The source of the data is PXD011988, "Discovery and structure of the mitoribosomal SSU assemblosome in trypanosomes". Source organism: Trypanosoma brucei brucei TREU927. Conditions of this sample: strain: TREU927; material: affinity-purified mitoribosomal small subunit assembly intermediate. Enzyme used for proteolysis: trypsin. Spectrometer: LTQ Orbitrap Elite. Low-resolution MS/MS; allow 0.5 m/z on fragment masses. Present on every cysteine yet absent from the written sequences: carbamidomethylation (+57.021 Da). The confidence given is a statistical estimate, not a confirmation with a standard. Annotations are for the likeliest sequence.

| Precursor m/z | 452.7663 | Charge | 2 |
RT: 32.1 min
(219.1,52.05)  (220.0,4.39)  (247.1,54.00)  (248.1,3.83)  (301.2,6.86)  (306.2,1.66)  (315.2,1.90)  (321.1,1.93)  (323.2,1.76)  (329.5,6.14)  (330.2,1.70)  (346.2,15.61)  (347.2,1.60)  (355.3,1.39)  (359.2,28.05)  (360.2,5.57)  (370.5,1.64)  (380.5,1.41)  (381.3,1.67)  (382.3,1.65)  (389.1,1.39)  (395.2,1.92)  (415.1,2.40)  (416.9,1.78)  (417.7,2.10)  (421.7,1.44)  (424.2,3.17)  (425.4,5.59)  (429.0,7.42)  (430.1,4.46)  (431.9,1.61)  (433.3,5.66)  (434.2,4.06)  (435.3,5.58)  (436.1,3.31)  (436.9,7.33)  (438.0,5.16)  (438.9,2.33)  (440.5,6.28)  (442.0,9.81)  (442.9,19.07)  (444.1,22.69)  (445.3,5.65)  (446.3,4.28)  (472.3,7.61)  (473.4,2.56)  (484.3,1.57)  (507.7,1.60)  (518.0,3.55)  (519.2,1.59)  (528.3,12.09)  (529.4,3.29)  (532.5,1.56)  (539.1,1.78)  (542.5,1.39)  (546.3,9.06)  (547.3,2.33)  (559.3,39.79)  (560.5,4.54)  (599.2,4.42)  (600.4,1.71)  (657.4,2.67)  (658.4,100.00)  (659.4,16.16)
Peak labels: 359.2 y3, 472.3 y4, 559.3 y5, 658.4 y6, 247.1 b2, 346.2 b3, 433.3 b4, 546.3 b5, 528.3 b5-H2O, 219.1 a2, 444.1 precursor-H2O++, 360.2 y3 iso1, 473.4 y4 iso1, 529.4 b5-H2O iso1, 547.3 b5 iso1, 560.5 y5 iso1, 659.4 y6 iso1
Match: FVVSLPSR
ID confidence: very strong, 99%
Could also be: -
Calculated monoisotopic mass: 903.5178 Da
Backbone bonds with an ion: 4 of 7
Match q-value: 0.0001
From protein: Uncharacterized protein (Tb10.6k15.1050, Q38A40)
Neutral mass: 903.518 Da